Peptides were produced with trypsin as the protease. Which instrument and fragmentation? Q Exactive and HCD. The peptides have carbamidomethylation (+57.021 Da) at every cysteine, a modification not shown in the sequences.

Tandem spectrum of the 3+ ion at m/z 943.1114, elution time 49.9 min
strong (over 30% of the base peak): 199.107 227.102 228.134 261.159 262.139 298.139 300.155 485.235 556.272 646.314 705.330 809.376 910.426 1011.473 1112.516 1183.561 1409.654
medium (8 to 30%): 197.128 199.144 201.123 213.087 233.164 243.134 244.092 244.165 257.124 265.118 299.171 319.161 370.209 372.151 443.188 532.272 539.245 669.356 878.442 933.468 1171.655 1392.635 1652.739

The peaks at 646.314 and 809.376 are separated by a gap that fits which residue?
Observed difference: 163.062. Matching residue: tyrosine (Y). Residue mass: 163.063.

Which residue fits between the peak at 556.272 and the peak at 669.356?
The step is 113.084; leucine or isoleucine (L/I) has residue mass 113.084 and matches it.

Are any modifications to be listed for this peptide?
No, none to report.

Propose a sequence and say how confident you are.
DAINAAITYLEGGEPEATTTYNNGVKD, probability 99%

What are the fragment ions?
199.107	internal EP-CO
227.102	internal EP
228.134	internal IN
243.134	internal LE
244.092	internal EGG
257.124	internal NAA
262.139	y2
265.118	internal TY
298.139	internal PEA
299.171	internal AIN
300.155	b3
370.209	internal AINA
485.235	b5
532.272	y5
539.245	b6-NH3
556.272	b6
646.314	y6
669.356	b7
705.330	y13^2+
809.376	y7
910.426	y8
933.468	b9
1011.473	y9
1112.516	y10
1183.561	y11
1392.635	y13-NH3
1409.654	y13
1652.739	y16

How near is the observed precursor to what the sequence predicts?
The expected m/z is 943.1138, making the error -2.5 ppm.

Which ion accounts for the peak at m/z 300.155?
At m/z 300.155 the ion is b3, which denotes the first 3 residues (DAI), charge 1+.

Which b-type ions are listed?
b3, b5, b6, b7 and b9.